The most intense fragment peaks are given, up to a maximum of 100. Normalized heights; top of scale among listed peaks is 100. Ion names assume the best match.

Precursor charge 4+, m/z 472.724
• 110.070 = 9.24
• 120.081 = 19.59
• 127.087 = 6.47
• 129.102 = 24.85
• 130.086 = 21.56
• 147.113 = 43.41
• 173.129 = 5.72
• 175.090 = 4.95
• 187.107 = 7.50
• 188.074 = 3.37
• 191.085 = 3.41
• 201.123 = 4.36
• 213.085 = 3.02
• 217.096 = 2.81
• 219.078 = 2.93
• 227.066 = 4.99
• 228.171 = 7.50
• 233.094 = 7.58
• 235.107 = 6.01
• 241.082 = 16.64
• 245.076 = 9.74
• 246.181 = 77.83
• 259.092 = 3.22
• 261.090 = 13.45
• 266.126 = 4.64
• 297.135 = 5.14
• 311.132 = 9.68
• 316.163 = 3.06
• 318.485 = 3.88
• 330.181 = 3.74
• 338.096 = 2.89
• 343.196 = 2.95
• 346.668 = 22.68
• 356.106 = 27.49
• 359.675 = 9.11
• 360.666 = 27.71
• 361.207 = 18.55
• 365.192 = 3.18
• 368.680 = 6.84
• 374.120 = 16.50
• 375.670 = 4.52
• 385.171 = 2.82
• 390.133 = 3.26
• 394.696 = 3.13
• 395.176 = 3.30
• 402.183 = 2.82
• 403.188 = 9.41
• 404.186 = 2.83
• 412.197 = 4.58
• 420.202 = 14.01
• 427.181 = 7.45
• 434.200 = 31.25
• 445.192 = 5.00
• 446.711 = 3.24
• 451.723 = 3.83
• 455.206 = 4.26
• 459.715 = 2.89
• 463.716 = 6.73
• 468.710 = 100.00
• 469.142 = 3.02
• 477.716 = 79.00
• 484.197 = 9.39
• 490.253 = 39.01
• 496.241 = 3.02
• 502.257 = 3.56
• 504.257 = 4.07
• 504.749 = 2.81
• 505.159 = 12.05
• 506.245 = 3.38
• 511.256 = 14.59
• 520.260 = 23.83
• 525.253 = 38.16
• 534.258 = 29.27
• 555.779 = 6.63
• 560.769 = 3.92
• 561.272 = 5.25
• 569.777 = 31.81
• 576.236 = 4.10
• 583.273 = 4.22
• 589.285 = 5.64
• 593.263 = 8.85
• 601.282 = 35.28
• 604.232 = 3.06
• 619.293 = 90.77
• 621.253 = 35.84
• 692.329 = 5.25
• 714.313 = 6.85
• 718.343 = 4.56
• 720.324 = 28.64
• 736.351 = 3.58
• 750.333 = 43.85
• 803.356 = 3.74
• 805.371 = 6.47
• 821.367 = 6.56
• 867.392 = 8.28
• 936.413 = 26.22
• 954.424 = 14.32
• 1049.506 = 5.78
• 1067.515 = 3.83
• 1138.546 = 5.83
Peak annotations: 110.070 = Imm-H; 120.081 = Imm-F; 129.102 = y1-H2O+; 130.086 = y1-NH3+; 147.113 = y1+; 173.129 = int. SL-CO; 191.085 = a2+; 201.123 = int. SL; 217.096 = int. FS-H2O; 219.078 = b2+; 227.066 = int. ED-H2O; 228.171 = y2-H2O+; 233.094 = int. ME-CO; 235.107 = int. FS; 241.082 = int. EE-H2O; 245.076 = int. ED; 246.181 = y2+; 259.092 = int. EE; 261.090 = int. ME; 266.126 = int. HQ; 311.132 = b5++; 343.196 = y3-H2O+; 356.106 = int. EED-H2O; 360.666 = b6++; 361.207 = y3+; 365.192 = int. QHV; 374.120 = int. EED; 375.670 = y6++; 390.133 = int. MEE; 402.183 = y7-H2O++; 434.200 = b7++; 468.710 = b8-H2O++; 477.716 = b8++; 484.197 = b4+; 490.253 = y4+; 505.159 = int. MEED; 525.253 = b9-H2O++; 534.258 = b9++; 560.769 = b10-H2O++; 561.272 = b10-H2O++ 13C; 569.777 = b10++; 593.263 = a5+; 601.282 = y5-H2O+; 604.232 = b5-NH3+; 619.293 = y5+; 621.253 = b5+; 692.329 = a6+; 720.324 = b6+; 750.333 = y6+; 803.356 = y7-H2O+; 821.367 = y7+; 867.392 = b7+; 936.413 = b8-H2O+; 954.424 = b8+; 1049.506 = b9-H2O+; 1067.515 = b9+; 1138.546 = b10+
Peptide call: MSHQHVFSLAMEEDVK
Posterior probability: 99%
Alternatives: nothing close
Intensity explained: 81%
Backbone bonds with an ion: 13 of 15
Observed mass: 1886.867 Da
Order not shown by the fragments: M1-S2, H3-Q4

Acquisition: Sample: Homo sapiens. Digest: trypsin. Which fragmentation method? HCD.